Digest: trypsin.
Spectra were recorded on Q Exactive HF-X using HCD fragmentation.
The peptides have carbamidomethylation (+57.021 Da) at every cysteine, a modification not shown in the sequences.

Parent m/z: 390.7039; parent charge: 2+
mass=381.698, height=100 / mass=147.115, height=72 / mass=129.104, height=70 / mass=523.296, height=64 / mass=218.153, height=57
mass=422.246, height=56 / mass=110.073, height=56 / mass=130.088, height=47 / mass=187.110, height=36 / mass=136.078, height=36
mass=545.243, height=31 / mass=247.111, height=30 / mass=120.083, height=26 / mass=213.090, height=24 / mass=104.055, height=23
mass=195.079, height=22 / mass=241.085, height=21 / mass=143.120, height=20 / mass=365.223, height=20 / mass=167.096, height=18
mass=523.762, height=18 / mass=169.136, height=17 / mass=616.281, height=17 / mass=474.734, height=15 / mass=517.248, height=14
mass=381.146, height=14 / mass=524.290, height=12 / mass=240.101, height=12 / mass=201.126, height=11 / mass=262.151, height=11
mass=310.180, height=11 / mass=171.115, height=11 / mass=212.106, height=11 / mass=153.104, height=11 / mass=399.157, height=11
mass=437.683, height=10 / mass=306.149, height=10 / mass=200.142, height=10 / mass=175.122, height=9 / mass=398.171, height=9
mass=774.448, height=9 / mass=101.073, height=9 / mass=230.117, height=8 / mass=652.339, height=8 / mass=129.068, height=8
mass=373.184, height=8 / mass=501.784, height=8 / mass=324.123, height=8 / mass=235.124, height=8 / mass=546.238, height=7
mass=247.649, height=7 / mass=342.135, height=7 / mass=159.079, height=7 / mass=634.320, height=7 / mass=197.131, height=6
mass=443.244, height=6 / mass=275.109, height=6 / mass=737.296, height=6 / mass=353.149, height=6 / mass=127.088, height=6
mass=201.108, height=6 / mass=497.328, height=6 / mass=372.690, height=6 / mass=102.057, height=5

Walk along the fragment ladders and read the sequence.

The precursor has m/z 390.7039 and charge 2+, which gives a neutral mass of 779.393 Da.

The y-ion series, read from the C-terminus, with a start of 19.018 (water plus a proton):
y1 147.115: +128.097 = K
y2 218.153: +71.038 = A
y3 365.223: +147.070 = F
y4 422.246: +57.023 = G
y5 523.296: +101.050 = T
y6 652.339: +129.043 = E
The whole peptide (MH+) lies 128.06 above the last y ion, matching Q

The peptide comes out as QETGFAK, calculated mass 779.381 Da.

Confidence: 99%
Peak identities:
| m/z | ion |
|---|---|
| 147.12 | y1+ +K |
| 218.15 | y2+ +A |
| 365.22 | y3+ +F |
| 422.25 | y4+ +G |
| 523.30 | y5+ +T |
| 262.15 | y5++ |
| 652.34 | y6+ +E |
| 129.10 | y1-H2O+ |
| 130.09 | y1-NH3+ |
| 200.14 | y2-H2O+ |
| 201.13 | y2-NH3+ |
| 240.10 | b2-H2O+ |
| 241.09 | b2-NH3+ |
| 342.14 | b3-NH3+ |
| 398.17 | b4-H2O+ |
| 399.16 | b4-NH3+ |
| 545.24 | b5-H2O+ |
| 616.28 | b6-H2O+ |
| 101.07 | a1+ |
| 230.12 | a2+ |
| 381.70 | parent-H2O++ |
| 159.08 | internal TG |
| 306.15 | internal TGF |
| 102.06 | imm. E |
| 120.08 | imm. F |